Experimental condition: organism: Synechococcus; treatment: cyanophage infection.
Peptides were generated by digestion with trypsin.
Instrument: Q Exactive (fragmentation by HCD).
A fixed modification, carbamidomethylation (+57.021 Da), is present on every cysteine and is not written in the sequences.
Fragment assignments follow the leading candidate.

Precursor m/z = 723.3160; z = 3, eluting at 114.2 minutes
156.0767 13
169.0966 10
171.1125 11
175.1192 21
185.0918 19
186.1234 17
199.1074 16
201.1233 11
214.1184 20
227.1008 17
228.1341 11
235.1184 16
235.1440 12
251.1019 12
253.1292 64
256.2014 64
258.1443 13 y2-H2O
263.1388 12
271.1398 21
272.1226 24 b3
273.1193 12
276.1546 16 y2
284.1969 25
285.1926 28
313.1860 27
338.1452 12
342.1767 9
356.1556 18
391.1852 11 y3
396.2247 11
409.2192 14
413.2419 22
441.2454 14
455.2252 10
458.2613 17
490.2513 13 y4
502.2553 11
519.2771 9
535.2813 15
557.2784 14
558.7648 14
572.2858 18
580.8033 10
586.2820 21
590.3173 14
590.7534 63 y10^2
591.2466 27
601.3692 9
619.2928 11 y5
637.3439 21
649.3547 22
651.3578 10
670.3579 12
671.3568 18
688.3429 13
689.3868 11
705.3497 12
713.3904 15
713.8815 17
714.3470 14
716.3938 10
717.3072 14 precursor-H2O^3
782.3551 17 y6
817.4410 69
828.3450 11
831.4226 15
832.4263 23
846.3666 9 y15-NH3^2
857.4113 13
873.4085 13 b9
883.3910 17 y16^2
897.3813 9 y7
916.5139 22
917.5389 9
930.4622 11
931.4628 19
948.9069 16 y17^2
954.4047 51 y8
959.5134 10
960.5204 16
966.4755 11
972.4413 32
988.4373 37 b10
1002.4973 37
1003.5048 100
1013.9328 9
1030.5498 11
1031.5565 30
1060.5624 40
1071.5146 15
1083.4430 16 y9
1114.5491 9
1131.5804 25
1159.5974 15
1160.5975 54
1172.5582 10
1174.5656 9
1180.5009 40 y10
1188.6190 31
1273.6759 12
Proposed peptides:
1. AAEMGKDGIDPEGDYEVDEK (very high)
Modified residues: none | Precursor mass error: -0.1 ppm | Bond coverage: 12 of 19 | Order taken from the database: A1-E3, G5-I9, E19-K20